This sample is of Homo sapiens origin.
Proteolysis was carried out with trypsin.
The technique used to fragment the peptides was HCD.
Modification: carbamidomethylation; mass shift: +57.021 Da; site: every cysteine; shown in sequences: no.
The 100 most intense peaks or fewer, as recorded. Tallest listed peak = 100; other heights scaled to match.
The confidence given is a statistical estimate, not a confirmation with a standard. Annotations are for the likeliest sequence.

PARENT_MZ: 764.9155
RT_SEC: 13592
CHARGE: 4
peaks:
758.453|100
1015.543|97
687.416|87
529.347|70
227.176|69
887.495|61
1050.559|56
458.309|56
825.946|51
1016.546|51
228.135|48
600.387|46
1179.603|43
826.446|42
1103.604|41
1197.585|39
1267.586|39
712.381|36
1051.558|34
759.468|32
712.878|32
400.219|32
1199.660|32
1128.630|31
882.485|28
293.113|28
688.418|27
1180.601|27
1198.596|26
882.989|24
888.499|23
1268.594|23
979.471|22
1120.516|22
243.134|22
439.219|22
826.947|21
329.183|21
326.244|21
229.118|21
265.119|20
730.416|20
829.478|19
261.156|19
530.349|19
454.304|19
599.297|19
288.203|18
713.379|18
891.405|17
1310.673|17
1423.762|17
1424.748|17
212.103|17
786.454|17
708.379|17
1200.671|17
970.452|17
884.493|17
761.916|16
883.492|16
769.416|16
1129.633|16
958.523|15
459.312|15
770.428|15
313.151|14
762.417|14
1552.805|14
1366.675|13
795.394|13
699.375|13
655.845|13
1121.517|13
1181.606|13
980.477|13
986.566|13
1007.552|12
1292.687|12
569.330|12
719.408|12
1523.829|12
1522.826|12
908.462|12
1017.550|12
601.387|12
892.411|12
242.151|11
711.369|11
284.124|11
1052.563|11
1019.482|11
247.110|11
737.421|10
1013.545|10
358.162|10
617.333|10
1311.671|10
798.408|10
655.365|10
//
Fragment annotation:
288.203  y2 +IR
458.309  y4 +GL
529.347  y5 +A
600.387  y6 +A
687.416  y7 +S
758.453  y8 +A
887.495  y9 +E
1050.559  y10 +Y
1179.603  y11 +E
1292.687  y12 +L
227.176  b2 +LI
326.244  b3 +V
454.304  b4 +Q
1423.762  b13
712.381  b13++
1522.826  b14 +V
761.916  b14++
825.946  b15++ +Q
882.485  b16++ +L
212.103  internal-PN
228.135  internal-VQ
242.151  internal-QL
243.134  internal-LE
265.119  internal-EY-CO
293.113  internal-EY
313.151  internal-PNT
459.312  y4 M+1
530.349  y5 M+1
601.387  y6 M+1
688.418  y7 M+1
712.878  b13++ M+1
713.379  b13++ M+2
762.417  b14++ M+1
826.446  b15++ M+1
826.947  b15++ M+2
882.989  b16++ M+1
883.492  b16++ M+2
888.499  y9 M+1
1051.558  y10 M+1
1052.563  y10 M+2
1180.601  y11 M+1
1181.606  y11 M+2
1523.829  b14 M+1
Likeliest peptide: LIVQPNTRLEGSDVQLLEYEASAAGLIR picked at isotope +1
How sure: probable, 90%
Chemical formula: C134H223N37O44 | Theoretical neutral mass: 3054.6350 Da | Matched intensity: 54% | Precursor neutral mass: 3055.633 Da (M+1 peak)